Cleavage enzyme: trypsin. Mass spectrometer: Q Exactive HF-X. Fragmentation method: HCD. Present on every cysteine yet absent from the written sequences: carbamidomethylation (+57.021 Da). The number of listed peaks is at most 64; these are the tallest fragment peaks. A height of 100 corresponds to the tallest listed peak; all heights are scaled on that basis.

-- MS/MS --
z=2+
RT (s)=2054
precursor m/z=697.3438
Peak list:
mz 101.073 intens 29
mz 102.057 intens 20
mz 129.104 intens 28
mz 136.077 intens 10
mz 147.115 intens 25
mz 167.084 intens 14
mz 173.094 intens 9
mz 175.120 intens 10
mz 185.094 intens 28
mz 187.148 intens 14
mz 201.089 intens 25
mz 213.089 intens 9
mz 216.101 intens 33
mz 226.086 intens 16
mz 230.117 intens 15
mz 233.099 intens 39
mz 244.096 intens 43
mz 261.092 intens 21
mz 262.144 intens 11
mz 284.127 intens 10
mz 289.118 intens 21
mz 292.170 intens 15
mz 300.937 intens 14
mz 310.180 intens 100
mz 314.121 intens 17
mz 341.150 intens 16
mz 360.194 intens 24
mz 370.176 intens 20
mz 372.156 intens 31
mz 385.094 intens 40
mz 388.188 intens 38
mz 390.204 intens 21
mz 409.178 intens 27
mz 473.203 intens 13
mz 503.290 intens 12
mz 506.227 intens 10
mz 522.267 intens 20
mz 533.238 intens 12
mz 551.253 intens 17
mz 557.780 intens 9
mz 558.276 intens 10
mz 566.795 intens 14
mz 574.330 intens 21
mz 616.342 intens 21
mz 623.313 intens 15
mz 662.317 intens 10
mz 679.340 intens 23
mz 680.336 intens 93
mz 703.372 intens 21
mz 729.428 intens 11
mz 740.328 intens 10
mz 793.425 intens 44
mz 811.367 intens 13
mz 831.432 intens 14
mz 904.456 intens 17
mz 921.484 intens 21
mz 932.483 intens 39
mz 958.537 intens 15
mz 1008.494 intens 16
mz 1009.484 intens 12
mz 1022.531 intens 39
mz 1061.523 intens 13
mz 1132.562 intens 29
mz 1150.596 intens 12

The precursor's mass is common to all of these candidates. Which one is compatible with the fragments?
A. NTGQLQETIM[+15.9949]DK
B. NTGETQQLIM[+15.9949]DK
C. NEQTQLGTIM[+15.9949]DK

The answer is NEQTQLGTIM[+15.9949]DK, option C.

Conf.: confident
Peak assignments:
  101.07 Imm-Q
  102.06 Imm-E
  129.10 y1-H2O
  147.12 y1
  216.10 a2
  226.09 b2-H2O
  244.10 b2
  262.14 y2
  372.16 b3
  409.18 y3
  473.20 b4
  522.27 y4
  566.80 y10-H2O^2
  616.34 y6-CH4SO
  623.31 y5
  662.32 y6-H2O
  680.34 y6
  729.43 y7-CH4SO
  793.43 y7
  904.46 y8-NH3
  921.48 y8
  958.54 y9-CH4SO
  1022.53 y9
  1132.56 b10
  1150.60 y10